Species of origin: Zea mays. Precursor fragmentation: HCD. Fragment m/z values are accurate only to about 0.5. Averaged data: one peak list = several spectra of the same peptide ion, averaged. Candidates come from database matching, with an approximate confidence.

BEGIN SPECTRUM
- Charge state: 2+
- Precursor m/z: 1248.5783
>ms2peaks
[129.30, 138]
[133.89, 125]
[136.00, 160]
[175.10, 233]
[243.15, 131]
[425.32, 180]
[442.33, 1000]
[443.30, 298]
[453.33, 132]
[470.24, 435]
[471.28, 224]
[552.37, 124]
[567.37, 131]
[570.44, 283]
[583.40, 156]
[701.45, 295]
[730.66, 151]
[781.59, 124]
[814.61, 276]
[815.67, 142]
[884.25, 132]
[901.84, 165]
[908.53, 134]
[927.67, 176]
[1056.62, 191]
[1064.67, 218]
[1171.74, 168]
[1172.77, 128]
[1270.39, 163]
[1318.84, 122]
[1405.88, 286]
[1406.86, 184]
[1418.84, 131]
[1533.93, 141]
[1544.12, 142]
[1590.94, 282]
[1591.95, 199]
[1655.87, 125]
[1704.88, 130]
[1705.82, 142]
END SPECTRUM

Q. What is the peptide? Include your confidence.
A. M[Oxidation]GSGSVEQNGGASFDELLMQPGLR [0.99]

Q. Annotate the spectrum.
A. 175.10 y1; 425.32 y4-NH3; 442.33 y4; 443.30 y4 iso1; 552.37 y5-H2O; 570.44 y5; 701.45 y6; 814.61 y7; 815.67 y7 iso1; 927.67 y8; 1056.62 y9; 1171.74 y10; 1172.77 y10 iso1; 1318.84 y11; 1405.88 y12; 1406.86 y12 iso1; 1533.93 y14; 1590.94 y15; 1591.95 y15 iso1; 1704.88 y16; 1705.82 y16 iso1

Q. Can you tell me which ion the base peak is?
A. The peak at m/z 442.33 is the ion y4, which here means the last 4 residues (PGLR), charge 1+.

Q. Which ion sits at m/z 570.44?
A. m/z 570.44 represents y5, namely the last 5 residues (QPGLR), charge 1+.

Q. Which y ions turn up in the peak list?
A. y1, y4, y5, y6, y7, y8, y9, y10, y11, y12, y14, y15 and y16.